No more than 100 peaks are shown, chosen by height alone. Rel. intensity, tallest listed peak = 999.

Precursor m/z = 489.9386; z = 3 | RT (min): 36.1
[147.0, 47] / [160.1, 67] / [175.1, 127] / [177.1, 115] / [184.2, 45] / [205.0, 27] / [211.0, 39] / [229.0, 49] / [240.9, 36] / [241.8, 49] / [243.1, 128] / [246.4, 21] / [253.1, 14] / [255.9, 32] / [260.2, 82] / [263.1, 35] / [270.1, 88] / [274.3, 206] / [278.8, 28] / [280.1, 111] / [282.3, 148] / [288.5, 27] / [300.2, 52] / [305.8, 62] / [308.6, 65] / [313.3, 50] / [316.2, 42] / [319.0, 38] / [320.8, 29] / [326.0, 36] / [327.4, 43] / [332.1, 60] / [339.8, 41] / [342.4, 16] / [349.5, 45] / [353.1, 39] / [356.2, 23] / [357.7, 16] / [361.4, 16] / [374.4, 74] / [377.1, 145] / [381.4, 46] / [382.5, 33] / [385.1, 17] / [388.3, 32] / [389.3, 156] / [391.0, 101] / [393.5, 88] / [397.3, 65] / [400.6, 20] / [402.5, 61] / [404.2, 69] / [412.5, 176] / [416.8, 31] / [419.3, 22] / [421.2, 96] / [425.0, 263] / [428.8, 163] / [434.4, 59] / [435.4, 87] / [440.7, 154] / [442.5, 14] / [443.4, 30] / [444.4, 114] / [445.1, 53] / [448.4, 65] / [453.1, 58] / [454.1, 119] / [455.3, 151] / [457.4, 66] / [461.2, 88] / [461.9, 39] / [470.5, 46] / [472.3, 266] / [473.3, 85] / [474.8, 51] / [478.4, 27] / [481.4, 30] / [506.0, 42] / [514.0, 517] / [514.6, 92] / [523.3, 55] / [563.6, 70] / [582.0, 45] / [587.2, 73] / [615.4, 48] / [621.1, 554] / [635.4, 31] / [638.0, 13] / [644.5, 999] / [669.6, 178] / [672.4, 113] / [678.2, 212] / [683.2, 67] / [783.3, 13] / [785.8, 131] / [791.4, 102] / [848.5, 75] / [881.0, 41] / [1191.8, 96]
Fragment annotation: 478.4 -> y4 | 615.4 -> y5 +H | 393.5 -> y7^2+ +GI | 457.4 -> y8^2+ +Q | 514.0 -> y9^2+ +I | 621.1 -> y11^2+ +DV | 678.2 -> y12^2+ +N | 260.2 -> y2-H2O | 461.2 -> y4-NH3
Top hit: INDVIQGIHSLMK
Assignment confidence: confident, 99%
Monoisotopic mass: 1466.7915 Da
Bond coverage: 7 of 12
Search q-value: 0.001
Protein: Gamma-glutamyl phosphate reductase (proA, A0A5D0WNM2)
Location: 74-86
Species: Acetobacterium wieringae
Precursor neutral mass: 1466.794 Da
Residues whose order the peaks leave open: D3-V4, G7-I8, S10-K13

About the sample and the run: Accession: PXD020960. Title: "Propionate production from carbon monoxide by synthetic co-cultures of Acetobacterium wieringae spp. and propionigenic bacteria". The study covers Acetobacterium wieringae and Anaerotignum neopropionicum DSM 3847. The peptides result from digestion with trypsin. The spectra come from LTQ Orbitrap, and fragmentation was by CID. Expect fragment mass errors of up to 0.5 m/z.